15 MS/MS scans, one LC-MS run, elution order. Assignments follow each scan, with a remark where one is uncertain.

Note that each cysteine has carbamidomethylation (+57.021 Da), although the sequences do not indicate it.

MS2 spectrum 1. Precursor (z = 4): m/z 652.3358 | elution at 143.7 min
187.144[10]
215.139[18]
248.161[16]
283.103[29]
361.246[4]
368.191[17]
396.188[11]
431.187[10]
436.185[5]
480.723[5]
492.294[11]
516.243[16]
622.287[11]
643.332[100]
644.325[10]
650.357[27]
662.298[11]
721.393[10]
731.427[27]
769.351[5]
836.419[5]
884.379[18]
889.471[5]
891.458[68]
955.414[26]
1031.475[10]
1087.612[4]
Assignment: TPGNIAAIRPM[Oxidation]KDGVIADFSVCEK as its M+1 isotope, 60%
Interpreted peaks: 436.185: y3; 622.287: y5; 721.393: b8-NH3; 769.351: y6; 884.379: y7; 955.414: y8

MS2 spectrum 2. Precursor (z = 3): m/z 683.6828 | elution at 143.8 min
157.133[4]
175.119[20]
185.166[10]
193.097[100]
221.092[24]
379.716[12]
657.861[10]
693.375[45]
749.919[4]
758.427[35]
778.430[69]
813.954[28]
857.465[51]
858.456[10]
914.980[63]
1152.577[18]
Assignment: GYDSAGLAVLTQN[Deamidated]GELQRR, 95%
Chemical formula: C86H141N27O31
Interpreted peaks: 175.119: y1; 193.097: a2; 221.092: b2; 379.716: y6 2+; 657.861: y11 2+; 693.375: y12 2+; 749.919: y13 2+; 758.427: y6; 778.430: y14 2+; 813.954: y15 2+; 857.465: y16 2+; 914.980: y17 2+

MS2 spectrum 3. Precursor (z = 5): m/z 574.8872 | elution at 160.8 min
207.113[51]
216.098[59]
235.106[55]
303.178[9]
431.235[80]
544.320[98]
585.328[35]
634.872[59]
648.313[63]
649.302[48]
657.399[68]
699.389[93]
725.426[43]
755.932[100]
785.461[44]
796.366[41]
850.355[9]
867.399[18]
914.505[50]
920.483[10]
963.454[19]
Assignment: M[Oxidation]PTKPQPPIAQADQATDPYAWLQQR as its M+3 isotope, 20% or M[Oxidation]PTKPQPPIAQ[Deamidated]ADQATDPYAWLQQR as its M+2 isotope, 10% or M[Oxidation]PTKPQ[Deamidated]PPIAQADQATDPYAWLQQR as its M+2 isotope, 10% or M[Oxidation]PTKPQPPIAQADQ[Deamidated]ATDPYAWLQQR as its M+2 isotope, 10%
Either deamidation, or the instrument picked a heavier isotope.
Interpreted peaks (best match): 303.178: y2; 431.235: y3; 544.320: y4; 796.366: y13 2+

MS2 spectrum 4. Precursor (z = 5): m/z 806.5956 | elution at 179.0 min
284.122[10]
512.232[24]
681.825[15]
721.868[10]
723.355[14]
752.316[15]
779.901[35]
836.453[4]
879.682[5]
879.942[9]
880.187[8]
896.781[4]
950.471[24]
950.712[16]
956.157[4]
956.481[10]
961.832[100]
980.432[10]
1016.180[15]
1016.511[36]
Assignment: IDPDAPNEQYPVGERETVTDQLLEDQVHKNIFMGK as its M+3 isotope, 40% or IDPDAPNEQYPVGERETVTDQ[Deamidated]LLEDQVHKNIFMGK as its M+2 isotope, 5% or IDPDAPN[Deamidated]EQYPVGERETVTDQLLEDQVHKNIFMGK as its M+2 isotope, 5%
Either deamidation, or the instrument picked a heavier isotope.
Interpreted peaks (best match): 284.122: internal PDA; 512.232: b5; 723.355: y12 2+; 779.901: y13 2+; 836.453: y14 2+; 961.832: y25 3+; 980.432: b9; 1016.180: y26 3+; 1016.511: y26 3+ 13C

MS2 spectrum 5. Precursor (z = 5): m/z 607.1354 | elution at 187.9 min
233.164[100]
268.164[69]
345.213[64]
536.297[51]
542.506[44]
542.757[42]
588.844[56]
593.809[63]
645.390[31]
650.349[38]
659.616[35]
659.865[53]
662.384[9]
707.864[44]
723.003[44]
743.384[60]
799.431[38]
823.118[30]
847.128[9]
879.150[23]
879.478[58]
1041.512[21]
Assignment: GAPAVPANFLRPIIQADLDSGKHSSIVTR as its M+1 isotope, 85%
Chemical formula: C134H220N40O40
Interpreted peaks: 268.164: internal PAV; 536.297: y10 2+; 593.809: y11 2+; 650.349: y12 2+; 662.384: y6; 707.864: y13 2+; 743.384: y14 2+; 799.431: y7; 823.118: y22 3+; 879.150: y24 3+; 879.478: y24 3+ 13C

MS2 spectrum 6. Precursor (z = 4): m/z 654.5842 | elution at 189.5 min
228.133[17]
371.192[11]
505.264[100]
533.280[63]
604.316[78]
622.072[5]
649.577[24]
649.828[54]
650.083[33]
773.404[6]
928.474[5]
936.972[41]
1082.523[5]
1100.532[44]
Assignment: EPNRELFVDWRPYLGHAWTAR as its M+2 isotope, 60%
Interpreted peaks: 371.192: y6 2+; 505.264: y12 3+; 533.280: y4; 604.316: y5; 649.577: precursor-H2O 4+; 649.828: precursor-NH3 4+; 650.083: precursor-NH3 4+ 13C; 936.972: b15 2+; 1082.523: b9-H2O; 1100.532: b9

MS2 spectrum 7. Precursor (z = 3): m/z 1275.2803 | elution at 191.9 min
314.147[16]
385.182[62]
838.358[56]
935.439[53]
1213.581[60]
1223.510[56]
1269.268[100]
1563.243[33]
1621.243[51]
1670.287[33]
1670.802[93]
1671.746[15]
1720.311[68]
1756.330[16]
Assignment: NAQAVVDVASWQRPAVFDFLQEKGNVDEHEMHR as its M+1 isotope, 30% or NAQAVVDVASWQRPAVFDFLQ[Deamidated]EKGNVDEHEMHR, 10% or NAQAVVDVASWQRPAVFDFLQEKGN[Deamidated]VDEHEMHR, 10%
Interpreted peaks (best match): 314.147: b3; 385.182: b4; 838.358: y6; 1223.510: y10; 1269.268: precursor-NH3 3+; 1563.243: y26 2+; 1670.287: y28 2+; 1670.802: y28 2+ 13C; 1756.330: b31 2+

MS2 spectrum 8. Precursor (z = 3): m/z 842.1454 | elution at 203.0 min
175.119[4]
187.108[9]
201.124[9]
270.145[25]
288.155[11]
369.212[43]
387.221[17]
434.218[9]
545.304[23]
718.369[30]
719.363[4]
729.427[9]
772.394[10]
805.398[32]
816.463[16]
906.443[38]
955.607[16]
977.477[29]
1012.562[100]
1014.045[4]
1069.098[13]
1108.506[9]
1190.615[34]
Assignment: SVTVIPQQVIKDTNALTLQDALR as its M+1 isotope, 90%
Chemical formula: C110H191N31O36
Interpreted peaks: 175.119: y1; 187.108: b2; 201.124: internal VT; 270.145: b3-H2O; 288.155: b3; 369.212: b4-H2O; 387.221: b4; 816.463: y7; 1012.562: y18 2+; 1069.098: y19 2+

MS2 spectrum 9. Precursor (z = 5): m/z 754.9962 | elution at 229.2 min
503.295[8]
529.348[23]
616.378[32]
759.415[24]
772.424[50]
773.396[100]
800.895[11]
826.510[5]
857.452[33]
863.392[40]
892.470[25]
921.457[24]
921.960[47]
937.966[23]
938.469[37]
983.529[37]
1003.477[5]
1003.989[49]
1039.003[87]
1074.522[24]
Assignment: EVQAGHLRPEDITPGLLQTCLATGDLPLPDLCIR as its M+2 isotope, 55%
Interpreted peaks: 773.396: y6; 800.895: b15 2+; 857.452: b16 2+; 983.529: y8

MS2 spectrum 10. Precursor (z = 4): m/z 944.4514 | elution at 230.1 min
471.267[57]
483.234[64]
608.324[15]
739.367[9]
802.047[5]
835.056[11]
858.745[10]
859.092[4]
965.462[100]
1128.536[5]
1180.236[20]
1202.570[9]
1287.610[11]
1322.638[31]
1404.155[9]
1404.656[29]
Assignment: YASDLVEFIREETADHFHLEVAAYPEMHPQAR as its M+3 isotope, 60%
Interpreted peaks: 471.267: y4; 483.234: y8 2+; 608.324: y5; 739.367: y6; 965.462: y8; 1322.638: b23 2+

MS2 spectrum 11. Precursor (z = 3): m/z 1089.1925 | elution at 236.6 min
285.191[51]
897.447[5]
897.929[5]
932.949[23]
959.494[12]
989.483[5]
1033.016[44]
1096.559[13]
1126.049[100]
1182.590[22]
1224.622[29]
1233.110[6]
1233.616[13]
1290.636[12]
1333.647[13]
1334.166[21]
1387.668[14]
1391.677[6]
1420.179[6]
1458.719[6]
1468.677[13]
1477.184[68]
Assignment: AAGLN[Deamidated]GDSNTIWSLAATYAYGAHSFTLAHQR, 35% or AAGLNGDSN[Deamidated]TIWSLAATYAYGAHSFTLAHQR, 25% or AAGLNGDSN[Deamidated]TIWSLAATYAYGAHSFTIAHQR, 25%
Interpreted peaks (best match): 897.447: y16 2+; 932.949: y17 2+; 959.494: y8; 989.483: y18 2+; 1033.016: y19 2+; 1096.559: y9; 1126.049: y20 2+; 1182.590: y21 2+; 1224.622: y11; 1233.110: y22 2+; 1233.616: y22 2+ 13C; 1333.647: y24 2+; 1387.668: y12; 1458.719: y13; 1468.677: y27-NH3 2+; 1477.184: y27 2+

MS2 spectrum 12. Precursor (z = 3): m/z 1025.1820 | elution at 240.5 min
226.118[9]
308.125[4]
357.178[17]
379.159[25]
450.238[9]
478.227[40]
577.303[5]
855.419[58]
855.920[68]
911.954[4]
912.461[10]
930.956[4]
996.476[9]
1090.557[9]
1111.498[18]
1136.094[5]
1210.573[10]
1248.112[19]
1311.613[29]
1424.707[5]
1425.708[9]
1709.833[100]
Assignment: VSGYAVSEVLDQLPGMLTVDEQQEGHLR as its M+3 isotope, 85% or VSGYAVSEVLDQ[Deamidated]LPGMLTVDEQQEGHLR as its M+2 isotope, 5%
Either deamidation, or the instrument picked a heavier isotope.
Chemical formula: C132H212N36O46S
Interpreted peaks (best match): 226.118: b3-H2O; 379.159: internal SGYA; 478.227: b5; 577.303: b6; 855.419: y15 2+; 855.920: y15 2+ 13C; 911.954: y16 2+; 912.461: y16 2+ 13C; 996.476: y8; 1111.498: y9; 1210.573: y10; 1311.613: y11; 1424.707: y12; 1425.708: y12 13C; 1709.833: y15

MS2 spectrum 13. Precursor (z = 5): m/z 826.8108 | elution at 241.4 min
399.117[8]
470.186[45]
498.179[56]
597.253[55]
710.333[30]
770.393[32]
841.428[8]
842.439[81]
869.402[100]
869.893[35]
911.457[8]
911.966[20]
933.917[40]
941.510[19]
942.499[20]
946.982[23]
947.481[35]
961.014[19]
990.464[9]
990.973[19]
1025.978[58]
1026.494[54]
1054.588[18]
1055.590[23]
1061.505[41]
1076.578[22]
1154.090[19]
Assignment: IKSYHDYGTFTPLQVAAIAALEGDQQCVRDIAEQYR as its M+3 isotope, 60%
Interpreted peaks: 710.333: y11-H2O 2+; 869.402: y14 2+; 911.457: b16 2+; 911.966: b16 2+ 13C; 933.917: y15 2+; 946.982: b17 2+; 947.481: b17 2+ 13C; 990.464: y16 2+; 990.973: y16 2+ 13C; 1025.978: y17 2+; 1026.494: b28 3+; 1061.505: y18 2+

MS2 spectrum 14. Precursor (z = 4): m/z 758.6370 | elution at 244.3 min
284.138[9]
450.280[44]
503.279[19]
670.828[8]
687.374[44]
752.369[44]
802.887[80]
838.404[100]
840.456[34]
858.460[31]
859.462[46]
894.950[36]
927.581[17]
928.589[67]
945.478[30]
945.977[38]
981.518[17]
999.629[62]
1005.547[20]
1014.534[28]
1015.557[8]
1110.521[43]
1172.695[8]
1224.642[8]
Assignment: VPLIGFSGSPWTLATYMVEGGSSKDFRK as its M+1 isotope, 90%
Chemical formula: C139H212N34O40S
Interpreted peaks: 284.138: internal PW; 450.280: y3; 670.828: y12 2+; 752.369: y13 2+; 802.887: y14 2+; 838.404: y15 2+; 840.456: b9-H2O; 858.460: b9; 859.462: b9 13C; 894.950: y16 2+; 945.478: y17 2+; 945.977: y17 2+ 13C; 981.518: y9; 1224.642: b12-H2O

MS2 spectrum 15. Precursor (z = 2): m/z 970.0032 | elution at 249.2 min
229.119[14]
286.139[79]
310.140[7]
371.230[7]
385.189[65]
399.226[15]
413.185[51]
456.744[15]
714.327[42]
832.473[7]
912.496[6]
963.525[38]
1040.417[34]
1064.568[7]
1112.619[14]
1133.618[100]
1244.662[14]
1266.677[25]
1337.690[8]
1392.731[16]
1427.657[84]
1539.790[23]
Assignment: DLGIFMQPTGDYLNILK as its M+1 isotope, 90%
Chemical formula: C89H140N20O26S
Interpreted peaks: 229.119: b2; 286.139: b3; 371.230: a4; 399.226: b4; 1133.618: y10; 1244.662: y11-NH3; 1392.731: y12; 1539.790: y13

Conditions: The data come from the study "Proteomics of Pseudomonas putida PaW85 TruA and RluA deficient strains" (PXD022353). Source organism: Pseudomonas putida KT2440. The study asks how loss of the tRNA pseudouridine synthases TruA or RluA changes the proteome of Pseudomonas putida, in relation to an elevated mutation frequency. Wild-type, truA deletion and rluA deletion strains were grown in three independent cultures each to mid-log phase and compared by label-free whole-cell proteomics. Conditions of this sample: strain: PaW85 (KT2440 isogenic); material: whole cells; genotype: truA deletion; medium: M9 glucose + casamino acids; time: mid-log phase. Digestion protease: trypsin. Instrument used: LTQ Orbitrap XL.